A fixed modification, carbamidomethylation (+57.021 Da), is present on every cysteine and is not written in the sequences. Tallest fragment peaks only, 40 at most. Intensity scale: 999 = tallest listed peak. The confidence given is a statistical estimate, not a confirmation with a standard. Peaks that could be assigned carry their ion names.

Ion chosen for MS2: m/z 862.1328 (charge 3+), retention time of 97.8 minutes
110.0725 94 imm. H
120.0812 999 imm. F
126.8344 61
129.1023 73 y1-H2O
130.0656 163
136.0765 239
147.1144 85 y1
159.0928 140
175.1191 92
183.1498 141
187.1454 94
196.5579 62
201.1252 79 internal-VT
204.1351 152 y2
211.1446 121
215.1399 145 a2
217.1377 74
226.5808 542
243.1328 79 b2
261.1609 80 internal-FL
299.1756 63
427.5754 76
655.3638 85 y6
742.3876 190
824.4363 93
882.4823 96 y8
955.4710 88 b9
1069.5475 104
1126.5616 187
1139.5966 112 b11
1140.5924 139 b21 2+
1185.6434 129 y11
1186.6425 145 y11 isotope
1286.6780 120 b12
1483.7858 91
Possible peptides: {"ELAN[-17.0265]GRLAM[+15.9949]LAFLGFVVQHNVTGK": "very low, 35%"}
Observed mass: 2583.377 Da

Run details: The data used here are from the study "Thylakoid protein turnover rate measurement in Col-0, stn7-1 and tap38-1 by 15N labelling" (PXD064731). The sample is from Arabidopsis thaliana. Experimental condition: strain: Col-0; genotype: wild type; treatment: 15N metabolic labelling. Digestion of the proteins employed trypsin. Spectra were acquired by HCD fragmentation; the instrument was Orbitrap Exploris 240.